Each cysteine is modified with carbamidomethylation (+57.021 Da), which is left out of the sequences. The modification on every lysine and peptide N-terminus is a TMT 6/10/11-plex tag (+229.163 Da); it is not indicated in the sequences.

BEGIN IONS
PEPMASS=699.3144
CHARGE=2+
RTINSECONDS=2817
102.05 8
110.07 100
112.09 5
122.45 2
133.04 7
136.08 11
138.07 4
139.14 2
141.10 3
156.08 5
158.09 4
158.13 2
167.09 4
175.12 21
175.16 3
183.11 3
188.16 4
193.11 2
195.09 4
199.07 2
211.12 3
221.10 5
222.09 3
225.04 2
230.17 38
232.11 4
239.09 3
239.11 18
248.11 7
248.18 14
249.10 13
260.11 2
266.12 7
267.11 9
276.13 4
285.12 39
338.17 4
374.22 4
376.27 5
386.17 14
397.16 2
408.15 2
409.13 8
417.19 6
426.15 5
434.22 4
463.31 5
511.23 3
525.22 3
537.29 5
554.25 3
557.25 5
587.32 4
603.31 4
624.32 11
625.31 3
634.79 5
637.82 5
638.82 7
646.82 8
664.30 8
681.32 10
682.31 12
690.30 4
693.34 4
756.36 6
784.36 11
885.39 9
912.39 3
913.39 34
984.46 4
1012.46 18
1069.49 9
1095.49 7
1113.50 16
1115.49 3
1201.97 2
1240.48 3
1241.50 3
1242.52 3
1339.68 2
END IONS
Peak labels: H immonium at 110.07, y2 at 285.12, cleaved tag at 230.17, b6 at 913.39, b7 at 1012.46, int(TH) at 239.11, b8 at 1113.50, y3 at 386.17, b4 at 624.32, Y immonium at 136.08, b5 at 784.36, y2-H2O at 267.11, a6 at 885.39, E immonium at 102.05, b8-H2O at 1095.49, C(cam) immonium at 133.04, a5 at 756.36, int(TH-H2O) at 221.10, b3 at 537.29, precursor-H2O(2+) at 690.30, b2 at 374.22, int(TH-CO) at 211.12
Top hit: GSYSCEVTHE [confident]
Formula: C55[13C]4H89N14[15N]O22S
Neutral mass: 1396.614 Da
Peptide ends: one end was not made by the enzyme

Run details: Organism of origin: Bos taurus. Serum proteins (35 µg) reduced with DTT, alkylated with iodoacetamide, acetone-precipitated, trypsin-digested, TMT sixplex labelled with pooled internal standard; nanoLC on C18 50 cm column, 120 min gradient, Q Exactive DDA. The sample: material: serum; time: 12-24 h after calving; mixed groups: retained placenta and physiologic puerperium samples plus pooled internal standard. Proteins were subjected to digestion with trypsin. Spectra were acquired on Q Exactive.